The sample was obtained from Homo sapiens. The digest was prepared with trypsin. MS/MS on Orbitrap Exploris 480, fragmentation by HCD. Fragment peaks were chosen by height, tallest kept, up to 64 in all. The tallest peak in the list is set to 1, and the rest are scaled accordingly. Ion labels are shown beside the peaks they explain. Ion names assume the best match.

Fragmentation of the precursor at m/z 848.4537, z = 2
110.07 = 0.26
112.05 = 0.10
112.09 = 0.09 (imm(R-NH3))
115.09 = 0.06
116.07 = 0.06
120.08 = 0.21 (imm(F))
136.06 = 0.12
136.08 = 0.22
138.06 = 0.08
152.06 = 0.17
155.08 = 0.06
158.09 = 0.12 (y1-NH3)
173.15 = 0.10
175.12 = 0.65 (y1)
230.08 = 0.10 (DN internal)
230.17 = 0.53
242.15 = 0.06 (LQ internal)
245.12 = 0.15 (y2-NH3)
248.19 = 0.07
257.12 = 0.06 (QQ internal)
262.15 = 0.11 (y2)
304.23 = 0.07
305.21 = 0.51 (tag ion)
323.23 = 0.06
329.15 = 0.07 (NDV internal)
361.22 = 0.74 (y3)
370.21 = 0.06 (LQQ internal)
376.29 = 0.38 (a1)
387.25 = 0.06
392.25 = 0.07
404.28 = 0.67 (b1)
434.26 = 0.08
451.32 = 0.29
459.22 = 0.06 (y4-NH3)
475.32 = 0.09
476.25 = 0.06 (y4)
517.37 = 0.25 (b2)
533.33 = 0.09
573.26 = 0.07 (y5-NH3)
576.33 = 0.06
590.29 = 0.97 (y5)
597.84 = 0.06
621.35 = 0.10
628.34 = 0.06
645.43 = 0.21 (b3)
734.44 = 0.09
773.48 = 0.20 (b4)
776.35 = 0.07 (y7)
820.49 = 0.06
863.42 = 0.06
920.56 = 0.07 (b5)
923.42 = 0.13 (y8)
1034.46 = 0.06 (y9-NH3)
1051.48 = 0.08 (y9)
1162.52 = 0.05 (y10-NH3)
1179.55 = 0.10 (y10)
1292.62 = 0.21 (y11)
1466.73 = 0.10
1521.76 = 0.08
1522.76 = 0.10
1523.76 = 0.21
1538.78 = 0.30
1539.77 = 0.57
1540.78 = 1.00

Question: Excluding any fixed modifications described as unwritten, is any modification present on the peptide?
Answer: Yes. Reportable: a TMTpro tag on the N-terminus.

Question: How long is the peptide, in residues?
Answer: Peptide length = 12 residues.

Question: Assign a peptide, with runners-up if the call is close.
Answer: (tmtpro)-VLQQFADNDVSR
How sure: secure
Lower-ranked matches: n/a

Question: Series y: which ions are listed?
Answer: y1, y2, y3, y4, y5, y7, y8, y9, y10 and y11.

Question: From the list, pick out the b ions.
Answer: b1, b2, b3, b4 and b5.